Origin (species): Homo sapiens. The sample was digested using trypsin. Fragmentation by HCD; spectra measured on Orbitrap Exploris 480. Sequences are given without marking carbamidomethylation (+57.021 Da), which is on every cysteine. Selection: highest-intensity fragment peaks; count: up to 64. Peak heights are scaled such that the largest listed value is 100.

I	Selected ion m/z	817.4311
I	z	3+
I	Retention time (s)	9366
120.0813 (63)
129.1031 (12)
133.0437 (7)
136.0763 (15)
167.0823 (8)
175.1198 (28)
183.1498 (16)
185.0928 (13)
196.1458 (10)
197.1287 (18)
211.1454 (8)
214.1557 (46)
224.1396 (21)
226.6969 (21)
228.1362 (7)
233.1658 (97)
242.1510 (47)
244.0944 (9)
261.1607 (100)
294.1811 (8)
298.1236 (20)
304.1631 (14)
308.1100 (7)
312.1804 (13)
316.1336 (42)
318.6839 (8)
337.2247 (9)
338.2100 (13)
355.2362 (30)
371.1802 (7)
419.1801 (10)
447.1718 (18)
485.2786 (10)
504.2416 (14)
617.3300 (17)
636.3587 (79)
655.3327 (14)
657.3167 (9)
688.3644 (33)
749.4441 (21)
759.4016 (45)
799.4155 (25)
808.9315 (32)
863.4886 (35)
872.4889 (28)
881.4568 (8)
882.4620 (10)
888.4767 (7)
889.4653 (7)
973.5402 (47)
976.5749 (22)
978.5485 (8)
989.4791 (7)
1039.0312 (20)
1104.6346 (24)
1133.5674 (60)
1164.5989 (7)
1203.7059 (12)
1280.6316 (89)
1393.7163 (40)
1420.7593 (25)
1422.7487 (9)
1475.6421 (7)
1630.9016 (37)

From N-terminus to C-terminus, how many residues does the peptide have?
Residue count: 21.

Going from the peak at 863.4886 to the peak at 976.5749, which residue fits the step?
Peak-to-peak difference 113.0863; matches leucine or isoleucine (L/I), residue mass 113.0841.

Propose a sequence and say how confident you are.
LFLPSMMPIGCVQLNLPNLHR
Reliability: 99%

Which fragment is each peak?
{"175.12": "y1", "312.18": "y2", "636.36": "y5", "318.68": "y5²⁺", "749.44": "y6", "863.49": "y7", "976.57": "y8", "1104.63": "y9", "1203.71": "y10", "1420.76": "y12", "1630.90": "y14", "1039.03": "y18²⁺", "261.16": "b2", "233.17": "a2", "298.12": "internal PSM-H2O", "316.13": "internal PSM", "447.17": "internal PSMM", "657.32": "internal PSMMPI", "120.08": "Imm-F", "133.04": "Imm-C(cam)"}

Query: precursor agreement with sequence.
We calculate m/z 817.4338, so the error is -3.3 ppm.

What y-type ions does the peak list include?
y1, y2, y5, y6, y7, y8, y9, y10, y12, y14 and y18.

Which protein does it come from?
DNA repair protein complementing XP-C cells (XPC, Q01831), residues 761 to 781.